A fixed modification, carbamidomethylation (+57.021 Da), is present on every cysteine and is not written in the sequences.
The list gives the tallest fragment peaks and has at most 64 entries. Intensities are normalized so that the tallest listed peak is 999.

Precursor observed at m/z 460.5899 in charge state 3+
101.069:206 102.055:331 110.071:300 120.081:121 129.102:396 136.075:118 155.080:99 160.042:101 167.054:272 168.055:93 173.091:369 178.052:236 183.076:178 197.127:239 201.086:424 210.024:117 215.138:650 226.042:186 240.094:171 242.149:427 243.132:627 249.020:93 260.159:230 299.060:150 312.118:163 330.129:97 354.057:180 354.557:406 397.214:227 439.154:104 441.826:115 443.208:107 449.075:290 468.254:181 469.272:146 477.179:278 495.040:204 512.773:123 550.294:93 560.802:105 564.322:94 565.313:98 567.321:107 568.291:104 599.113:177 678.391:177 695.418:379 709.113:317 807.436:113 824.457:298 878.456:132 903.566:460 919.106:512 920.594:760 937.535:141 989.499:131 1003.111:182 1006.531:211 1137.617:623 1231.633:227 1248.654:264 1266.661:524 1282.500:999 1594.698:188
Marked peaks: 260.159 [y2 +QL], 397.214 [y3 +H], 468.254 [y4 +A], 567.321 [y5 +V], 695.418 [y6 +K], 824.457 [y7 +E], 937.535 [y8 +L], 469.272 [y8^2+], 1137.617 [y10 +AE], 1266.661 [y11 +E], 243.132 [b2 +IE], 443.208 [b4 +AE], 560.802 [b10^2+], 1248.654 [b11 +Q], 242.149 [y2-H2O], 550.294 [y5-NH3], 678.391 [y6-NH3], 807.436 [y7-NH3], 1231.633 [b11-NH3], 215.138 [a2], 312.118 [int(EAE-H2O)], 330.129 [int(EAE)], 101.069 [imm. Q], 102.055 [imm. E], 110.071 [imm. H]
Possible sequences:
1) IEAELEKVAHQL | firm
Modifications: none | Calculated mass: 1378.7456 Da | Mass error: +1.6 ppm | Intensity explained: 42% | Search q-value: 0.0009 | Observed mass: 1378.748 Da | Residues the ladder does not order: A3-E4

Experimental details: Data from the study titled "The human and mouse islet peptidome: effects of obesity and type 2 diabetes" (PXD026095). The study covers Homo sapiens and Mus musculus. Digestion: none; peptides measured without protease treatment. The spectra were recorded on Q Exactive.